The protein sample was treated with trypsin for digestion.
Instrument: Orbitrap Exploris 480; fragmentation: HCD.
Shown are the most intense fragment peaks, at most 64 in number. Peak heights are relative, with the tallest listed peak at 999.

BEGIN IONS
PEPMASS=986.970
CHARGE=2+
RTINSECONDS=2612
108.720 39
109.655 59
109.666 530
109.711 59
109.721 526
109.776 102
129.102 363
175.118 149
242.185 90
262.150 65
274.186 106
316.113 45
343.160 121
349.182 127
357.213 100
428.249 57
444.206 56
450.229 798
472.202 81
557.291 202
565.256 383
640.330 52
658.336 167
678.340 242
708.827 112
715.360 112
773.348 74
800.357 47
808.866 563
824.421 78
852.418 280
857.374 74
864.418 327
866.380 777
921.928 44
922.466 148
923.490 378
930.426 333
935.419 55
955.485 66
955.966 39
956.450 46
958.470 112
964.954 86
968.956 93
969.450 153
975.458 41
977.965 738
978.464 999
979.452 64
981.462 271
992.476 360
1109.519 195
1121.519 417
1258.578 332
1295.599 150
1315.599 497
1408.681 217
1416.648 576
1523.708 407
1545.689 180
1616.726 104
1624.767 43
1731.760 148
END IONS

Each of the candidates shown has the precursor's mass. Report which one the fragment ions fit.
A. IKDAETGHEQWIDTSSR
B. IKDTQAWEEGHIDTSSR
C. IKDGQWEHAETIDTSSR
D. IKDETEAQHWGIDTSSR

Answer: A, IKDAETGHEQWIDTSSR. Count of matched b and y ions: 33 for A, 17 for B, 18 for C and 17 for D.

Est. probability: 0.99
Ions assigned: 175.12 -> y1+, 262.15 -> y2+, 349.18 -> y3+, 450.23 -> y4+, 565.26 -> y5+, 678.34 -> y6+, 864.42 -> y7+, 992.48 -> y8+, 1121.52 -> y9+, 1258.58 -> y10+, 1315.60 -> y11+, 1416.65 -> y12+, 708.83 -> y12++, 1545.69 -> y13+, 773.35 -> y13++, 1616.73 -> y14+, 808.87 -> y14++, 1731.76 -> y15+, 866.38 -> y15++, 930.43 -> y16++, 242.19 -> b2+, 357.21 -> b3+, 428.25 -> b4+, 557.29 -> b5+, 658.34 -> b6+, 715.36 -> b7+, 852.42 -> b8+, 981.46 -> b9+, 1109.52 -> b10+, 1295.60 -> b11+, 1408.68 -> b12+, 1523.71 -> b13+, 1624.77 -> b14+, 975.46 -> y8-NH3+, 800.36 -> y14-NH3++, 857.37 -> y15-H2O++, 640.33 -> b6-H2O+, 824.42 -> a8+, 977.97 -> p-H2O++, 978.46 -> p-NH3++, 316.11 -> internal DAE, 444.21 -> internal KDAE